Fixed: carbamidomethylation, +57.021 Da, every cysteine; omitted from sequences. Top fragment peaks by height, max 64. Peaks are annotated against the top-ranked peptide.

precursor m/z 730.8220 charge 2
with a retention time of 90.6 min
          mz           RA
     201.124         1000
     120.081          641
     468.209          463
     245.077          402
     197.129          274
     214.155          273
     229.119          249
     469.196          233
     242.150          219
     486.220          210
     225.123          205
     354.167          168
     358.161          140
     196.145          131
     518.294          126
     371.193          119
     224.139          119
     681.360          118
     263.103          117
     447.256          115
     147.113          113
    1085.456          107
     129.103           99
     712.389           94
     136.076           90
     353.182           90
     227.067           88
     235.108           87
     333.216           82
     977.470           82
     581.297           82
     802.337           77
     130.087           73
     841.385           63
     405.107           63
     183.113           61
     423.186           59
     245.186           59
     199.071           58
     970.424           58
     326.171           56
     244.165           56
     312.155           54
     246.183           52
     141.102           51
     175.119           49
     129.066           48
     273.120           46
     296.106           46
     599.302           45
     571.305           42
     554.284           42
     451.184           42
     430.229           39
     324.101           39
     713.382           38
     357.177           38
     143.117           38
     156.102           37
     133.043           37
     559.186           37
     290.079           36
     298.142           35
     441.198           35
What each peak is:
- a2, 201.124
- F immonium, 120.081
- b2, 229.119
- y5, 518.294
- y6, 681.360
- y4, 447.256
- y1, 147.113
- y9, 1085.456
- y1-H2O, 129.103
- Y immonium, 136.076
- y3, 333.216
- y1-NH3, 130.087
- y7, 841.385
- int. DEC, 405.107
- y8, 970.424
- y2, 246.183
- int. ANS, 273.120
- y4-NH3, 430.229
- C(cam) immonium, 133.043
First choice: DLFDECYANSVK
Conf.: confident, 99%
Next best: none
Modified residues: only the fixed ones | Precursor error: +0.3 ppm | Explained intensity: 40% | Measured neutral mass: 1459.629 Da | Order not fixed by the main ion series: D1-L2

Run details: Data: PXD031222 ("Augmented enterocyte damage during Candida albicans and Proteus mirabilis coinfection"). Species in the dataset: Candida albicans and Proteus mirabilis HI4320. Digest: trypsin. For these measurements the instrument was Q Exactive HF.